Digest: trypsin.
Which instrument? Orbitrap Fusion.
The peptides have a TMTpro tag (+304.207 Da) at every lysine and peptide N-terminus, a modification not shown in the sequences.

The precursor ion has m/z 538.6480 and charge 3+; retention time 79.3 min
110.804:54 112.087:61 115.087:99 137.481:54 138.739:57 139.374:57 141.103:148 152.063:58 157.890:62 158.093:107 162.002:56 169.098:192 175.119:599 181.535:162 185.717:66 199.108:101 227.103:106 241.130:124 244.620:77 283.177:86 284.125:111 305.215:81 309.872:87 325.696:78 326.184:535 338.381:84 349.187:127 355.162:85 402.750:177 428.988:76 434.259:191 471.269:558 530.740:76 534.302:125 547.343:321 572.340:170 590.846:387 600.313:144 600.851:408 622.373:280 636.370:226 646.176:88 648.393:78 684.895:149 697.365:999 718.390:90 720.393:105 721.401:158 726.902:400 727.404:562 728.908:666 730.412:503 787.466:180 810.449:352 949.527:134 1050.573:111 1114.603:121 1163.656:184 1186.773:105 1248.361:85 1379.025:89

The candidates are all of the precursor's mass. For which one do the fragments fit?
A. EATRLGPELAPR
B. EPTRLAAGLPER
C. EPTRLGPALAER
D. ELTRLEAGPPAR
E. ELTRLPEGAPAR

The answer is E.

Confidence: very high, 99%
Peak annotations: y1 +R (175.119), y5 (471.269), y6 +E (600.313), y7 +P (697.365), y7++ (349.187), y8 +L (810.449), y10++ +TR (534.302), y11++ +L (590.846), b1 +E (434.259), b2 +L (547.343), b3 +T (648.393), b4++ +R (402.750), b7++ +LPE (572.340), b8++ +G (600.851), b9++ +A (636.370), b10++ +P (684.895), y1-NH3 (158.093), y3-NH3 (326.184), y9-NH3 (949.527), y10-NH3 (1050.573), y11-NH3 (1163.656), b4-NH3 (787.466), int(AP-CO) (141.103), int(AP) (169.098), int(PE-CO) (199.108), int(PE) (227.103), int(PEG) (284.125), int(PEGA) (355.162), R-NH3 immonium (112.087), intact tag (305.215)